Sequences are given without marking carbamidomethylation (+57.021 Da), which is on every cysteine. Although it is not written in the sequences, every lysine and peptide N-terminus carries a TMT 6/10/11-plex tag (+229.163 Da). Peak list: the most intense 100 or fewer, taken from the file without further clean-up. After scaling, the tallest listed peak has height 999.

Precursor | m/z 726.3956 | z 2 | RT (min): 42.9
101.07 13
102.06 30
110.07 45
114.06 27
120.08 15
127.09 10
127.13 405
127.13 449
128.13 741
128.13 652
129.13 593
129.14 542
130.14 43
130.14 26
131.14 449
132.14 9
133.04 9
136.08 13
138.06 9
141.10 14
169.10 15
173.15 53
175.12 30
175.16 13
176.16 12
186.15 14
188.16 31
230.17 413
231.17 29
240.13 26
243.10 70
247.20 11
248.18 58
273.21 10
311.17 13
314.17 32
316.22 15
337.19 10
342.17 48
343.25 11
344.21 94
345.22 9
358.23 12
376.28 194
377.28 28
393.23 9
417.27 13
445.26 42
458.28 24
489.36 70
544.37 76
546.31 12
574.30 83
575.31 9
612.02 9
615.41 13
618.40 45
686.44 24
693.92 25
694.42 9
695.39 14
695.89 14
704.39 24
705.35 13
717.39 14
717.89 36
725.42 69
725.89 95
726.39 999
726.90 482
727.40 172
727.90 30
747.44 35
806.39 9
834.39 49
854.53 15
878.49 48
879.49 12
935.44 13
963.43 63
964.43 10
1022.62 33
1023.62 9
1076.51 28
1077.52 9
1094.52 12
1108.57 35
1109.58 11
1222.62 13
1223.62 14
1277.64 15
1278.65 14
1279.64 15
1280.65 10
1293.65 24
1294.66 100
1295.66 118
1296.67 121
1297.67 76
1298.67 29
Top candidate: NTEMEELK
Reliability: 99%
Close rivals: none close
Theoretical neutral mass: 1450.7743 Da
Error: +1.6 ppm
Explained intensity: 81%
Bonds covered: 7 of 7
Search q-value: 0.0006
Stretches of unproven order: none
Peak annotations: 102.06 -> immonium E | 127.13 -> reporter ion | 127.13 -> reporter ion | 128.13 -> reporter ion | 128.13 -> reporter ion | 129.13 -> reporter ion | 129.14 -> reporter ion | 130.14 -> reporter ion | 130.14 -> reporter ion | 131.14 -> reporter ion | 132.14 -> reporter ion iso1 | 230.17 -> whole tag | 231.17 -> whole tag iso1 | 316.22 -> a1 | 344.21 -> b1 | 345.22 -> b1 iso1 | 376.28 -> y1 | 377.28 -> y1 iso1 | 417.27 -> a2 | 445.26 -> b2 | 489.36 -> y2 | 546.31 -> a3 | 574.30 -> b3 | 575.31 -> b3 iso1 | 618.40 -> y3 | 705.35 -> b4 | 717.39 -> prec-H2O²⁺ | 717.89 -> prec-NH3²⁺ | 726.39 -> prec²⁺ | 726.90 -> prec²⁺ iso1 | 727.40 -> prec²⁺ iso2 | 727.90 -> prec²⁺ iso3 | 747.44 -> y4 | 806.39 -> a5 | 834.39 -> b5 | 878.49 -> y5 | 879.49 -> y5 iso1 | 935.44 -> a6 | 963.43 -> b6 | 964.43 -> b6 iso1 | 1076.51 -> b7 | 1077.52 -> b7 iso1 | 1108.57 -> y7 | 1109.58 -> y7 iso1

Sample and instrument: The sample derives from Oreochromis niloticus niloticus. Experimental condition: fraction: 5. enzyme=trypsin. Acquired on Q Exactive with HCD.